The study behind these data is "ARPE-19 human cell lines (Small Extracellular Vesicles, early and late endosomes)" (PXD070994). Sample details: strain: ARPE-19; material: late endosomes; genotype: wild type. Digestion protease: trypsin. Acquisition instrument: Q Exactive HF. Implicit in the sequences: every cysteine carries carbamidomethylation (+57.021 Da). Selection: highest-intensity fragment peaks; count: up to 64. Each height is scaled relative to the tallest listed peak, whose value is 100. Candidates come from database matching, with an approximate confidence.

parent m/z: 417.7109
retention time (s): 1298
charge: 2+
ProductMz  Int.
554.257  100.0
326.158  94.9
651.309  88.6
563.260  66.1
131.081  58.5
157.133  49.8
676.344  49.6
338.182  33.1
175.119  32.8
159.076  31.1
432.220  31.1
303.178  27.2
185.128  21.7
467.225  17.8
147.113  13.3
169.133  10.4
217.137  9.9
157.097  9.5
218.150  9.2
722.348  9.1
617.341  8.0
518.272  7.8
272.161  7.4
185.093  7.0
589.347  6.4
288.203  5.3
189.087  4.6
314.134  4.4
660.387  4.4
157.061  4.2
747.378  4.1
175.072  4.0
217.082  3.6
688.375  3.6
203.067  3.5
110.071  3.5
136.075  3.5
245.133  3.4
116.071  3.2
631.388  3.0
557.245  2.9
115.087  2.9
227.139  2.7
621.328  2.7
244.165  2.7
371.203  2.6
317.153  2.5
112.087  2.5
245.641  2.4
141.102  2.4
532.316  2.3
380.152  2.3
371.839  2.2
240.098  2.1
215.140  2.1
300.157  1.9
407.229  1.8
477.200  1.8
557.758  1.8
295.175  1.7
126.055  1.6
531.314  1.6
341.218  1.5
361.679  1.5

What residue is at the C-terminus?
The residue is arginine (R).

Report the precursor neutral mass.
833.407 Da, calculated as (m/z − 1.00728) × 2.

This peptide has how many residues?
7 residues long.

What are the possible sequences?
SALMEQR - firm, 99%

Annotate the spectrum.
{"112.087": "immonium R-NH3", "131.081": "a2", "159.076": "b2", "175.119": "y1", "244.165": "a3", "272.161": "b3", "303.178": "y2", "432.220": "y3", "563.260": "y4", "676.344": "y5", "747.378": "y6"}

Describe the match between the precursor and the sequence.
The expected m/z is 417.7105, making the error +0.8 ppm.

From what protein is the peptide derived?
Protein JTB (JTB, O76095), residues 98 to 104.

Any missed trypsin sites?
None were missed.